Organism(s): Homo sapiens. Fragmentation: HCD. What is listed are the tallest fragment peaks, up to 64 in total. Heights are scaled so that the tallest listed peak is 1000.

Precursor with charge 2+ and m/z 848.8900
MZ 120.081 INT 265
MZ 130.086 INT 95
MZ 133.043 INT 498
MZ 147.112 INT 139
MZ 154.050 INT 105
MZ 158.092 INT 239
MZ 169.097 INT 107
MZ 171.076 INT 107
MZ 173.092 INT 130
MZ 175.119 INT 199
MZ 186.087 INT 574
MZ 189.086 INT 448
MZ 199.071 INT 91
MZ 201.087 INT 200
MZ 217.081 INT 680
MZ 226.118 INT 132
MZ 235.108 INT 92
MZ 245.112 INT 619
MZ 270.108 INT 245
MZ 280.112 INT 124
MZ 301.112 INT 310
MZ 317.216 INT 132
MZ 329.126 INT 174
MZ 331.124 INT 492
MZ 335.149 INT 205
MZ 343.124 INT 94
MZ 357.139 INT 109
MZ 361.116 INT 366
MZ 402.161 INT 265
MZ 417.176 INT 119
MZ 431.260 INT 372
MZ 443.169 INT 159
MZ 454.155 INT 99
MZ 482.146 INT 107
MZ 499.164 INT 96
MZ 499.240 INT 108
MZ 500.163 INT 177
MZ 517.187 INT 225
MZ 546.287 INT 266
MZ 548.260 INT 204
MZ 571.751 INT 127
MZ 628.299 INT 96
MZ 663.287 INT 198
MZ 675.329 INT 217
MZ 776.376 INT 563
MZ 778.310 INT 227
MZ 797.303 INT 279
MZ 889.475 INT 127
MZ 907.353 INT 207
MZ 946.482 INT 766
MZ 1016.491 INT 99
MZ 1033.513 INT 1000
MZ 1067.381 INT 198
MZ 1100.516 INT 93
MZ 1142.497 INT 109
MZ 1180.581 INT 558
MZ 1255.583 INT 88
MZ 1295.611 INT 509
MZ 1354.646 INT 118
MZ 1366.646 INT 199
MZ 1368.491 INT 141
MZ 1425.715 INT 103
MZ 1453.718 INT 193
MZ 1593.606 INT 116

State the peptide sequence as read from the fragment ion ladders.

With a charge of 2+, the precursor at m/z 848.8900 amounts to 1695.765 Da as a neutral molecule.

y series from the C-terminal end, starting value H2O + H+ (19.018):
y1 147.112: +128.094 = K
y3 317.216: +170.104 = possibly A + V, or G + L/I (order not shown)
y4 431.260: +114.044 = N
y5 546.287: +115.027 = D
y6 675.329: +129.042 = E
y7 776.376: +101.047 = T
y9 946.482: +170.106 = possibly A + V, or G + L/I (order not shown)
y10 1033.513: +87.031 = S
y11 1180.581: +147.068 = F
y12 1295.611: +115.030 = D
y13 1366.646: +71.035 = A
The last y ion falls 330.13 short of MH+, which corresponds to unidentified residues

The b series is read from the N-terminus and starts from a proton (1.007):
b2 217.081: +216.074 = possibly D + T, or E + S (order not shown)
b3 331.124: +114.043 = N
b4 402.161: +71.037 = A
b5 517.187: +115.026 = D

Reading, N- to C-terminus: [216.074 Da]NADFS[170.106 Da]TEDN[170.104 Da]K (unresolved stretches are given as masses).

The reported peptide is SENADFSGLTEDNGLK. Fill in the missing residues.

SE accounts for the 216.074 gap (calc. 216.075).
GL accounts for the 170.106 gap (calc. 170.106).
GL accounts for the 170.104 gap (calc. 170.106).
Peptide mass: 1695.759 Da (calculated).

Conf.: 99%
Assigned peaks: y10 at 1033.513, y9 at 946.482, b2 at 217.081, int(NA) at 186.087, y7 at 776.376, y11 at 1180.581, y12 at 1295.611, b3 at 331.124, a2 at 189.086, y4 at 431.260, int(NAD) at 301.112, y5 at 546.287, b4 at 402.161, imm(F) at 120.081, int(NA-CO) at 158.092, b5 at 517.187, y6 at 675.329, y13 at 1366.646, b5-NH3 at 500.163, y1 at 147.112, y3 at 317.216, y10-NH3 at 1016.491, y1-NH3 at 130.086, int(FS) at 235.108, b2-H2O at 199.071